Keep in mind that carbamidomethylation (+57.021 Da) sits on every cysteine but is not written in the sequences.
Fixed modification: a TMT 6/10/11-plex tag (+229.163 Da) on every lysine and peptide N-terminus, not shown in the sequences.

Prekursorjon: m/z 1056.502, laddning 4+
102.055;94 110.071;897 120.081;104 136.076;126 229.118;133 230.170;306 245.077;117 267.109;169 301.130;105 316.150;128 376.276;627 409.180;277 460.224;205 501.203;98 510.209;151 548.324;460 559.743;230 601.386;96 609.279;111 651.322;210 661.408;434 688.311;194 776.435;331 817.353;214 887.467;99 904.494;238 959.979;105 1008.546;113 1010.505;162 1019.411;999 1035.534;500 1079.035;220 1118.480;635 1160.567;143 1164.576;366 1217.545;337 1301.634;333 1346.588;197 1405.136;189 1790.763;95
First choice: DDNNESDVVESLDEIYHTGTFAQIHEMQDLGDK
Estimated probability: 0.99
PTMs: only the fixed ones
Formula: C174[13C]8H278N44[15N]2O67S
Theoretical neutral mass: 4221.9690 Da
Matched intensity: 90%
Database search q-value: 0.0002
Protein's organism: Rattus norvegicus
Measured neutral mass: 4221.979 Da
Peak identities:
102.055;94[immonium E] 110.071;897[immonium H] 120.081;104[immonium F] 136.076;126[immonium Y] 229.118;133[internal-VE] 230.170;306[tag ion] 245.077;117[internal-DE] 267.109;169[internal-HE] 301.130;105[internal-YH] 316.150;128[internal-VES] 376.276;627[y1] 409.180;277[?] 460.224;205[b2] 501.203;98[?] 510.209;151[?] 548.324;460[y3] 559.743;230[?] 601.386;96[?] 609.279;111[?] 651.322;210[y9++] 661.408;434[y4] 688.311;194[b4] 776.435;331[y5] 817.353;214[b5] 887.467;99[y6-NH3] 904.494;238[y6] 959.979;105[y15++] 1008.546;113[?] 1010.505;162[y16++] 1019.411;999[b7] 1035.534;500[y7] 1079.035;220[y17++] 1118.480;635[b8] 1160.567;143[y18++] 1164.576;366[y8] 1217.545;337[b9] 1301.634;333[y9] 1346.588;197[b10] 1405.136;189[b23++] 1790.763;95[b14]

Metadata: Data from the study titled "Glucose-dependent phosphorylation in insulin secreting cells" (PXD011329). The sample material stems from Rattus norvegicus. The study asks how glucose stimulation changes protein phosphorylation and kinase activity over time in insulin-secreting rat beta-cells. INS-1E cells were exposed to high glucose (16.7 mM) or kept at low glucose (2.5 mM) for 5, 30 and 60 min. Samples were TMT10plex-multiplexed, so each run holds several conditions, and both phospho-enriched and non-enriched fractions were analysed. Digestion of the proteins employed trypsin. The measurements were made on LTQ Orbitrap Elite.